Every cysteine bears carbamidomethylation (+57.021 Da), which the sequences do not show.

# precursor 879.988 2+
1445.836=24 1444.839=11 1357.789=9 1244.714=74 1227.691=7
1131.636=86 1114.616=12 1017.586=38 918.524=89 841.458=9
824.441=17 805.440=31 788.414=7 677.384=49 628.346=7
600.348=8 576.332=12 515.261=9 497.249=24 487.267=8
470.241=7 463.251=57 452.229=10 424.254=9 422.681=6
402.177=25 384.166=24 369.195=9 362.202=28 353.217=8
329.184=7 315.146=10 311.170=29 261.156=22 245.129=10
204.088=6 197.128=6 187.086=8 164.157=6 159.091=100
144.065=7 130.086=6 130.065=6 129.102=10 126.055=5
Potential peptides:
#1 GAWSLLNVLQTLTTNK (very high)
Theoretical neutral mass: 1757.9676 Da
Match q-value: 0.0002
Observed mass: 1757.961 Da
Order taken from the database: G1-W3, N15-K16
Annotated peaks: 261.156 = y2; 362.202 = y3; 463.251 = y4; 576.332 = y5; 677.384 = y6; 805.440 = y7; 918.524 = y8; 1017.586 = y9; 1131.636 = y10; 1244.714 = y11; 1357.789 = y12; 1444.839 = y13; 315.146 = b3; 402.177 = b4; 515.261 = b5; 628.346 = b6; 841.458 = b8; 129.102 = y1-H2O; 130.086 = y1-NH3; 788.414 = y7-NH3; 1114.616 = y10-NH3; 1227.691 = y11-NH3; 384.166 = b4-H2O; 497.249 = b5-H2O; 824.441 = b8-NH3; 487.267 = a5; 600.348 = a6; 159.091 = Imm-W

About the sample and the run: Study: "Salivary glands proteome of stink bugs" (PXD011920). Sample details: material: salivary glands (mature females); extract: soluble protein, trypsin digest. Cleaved with trypsin. The instrument was Q Exactive Plus.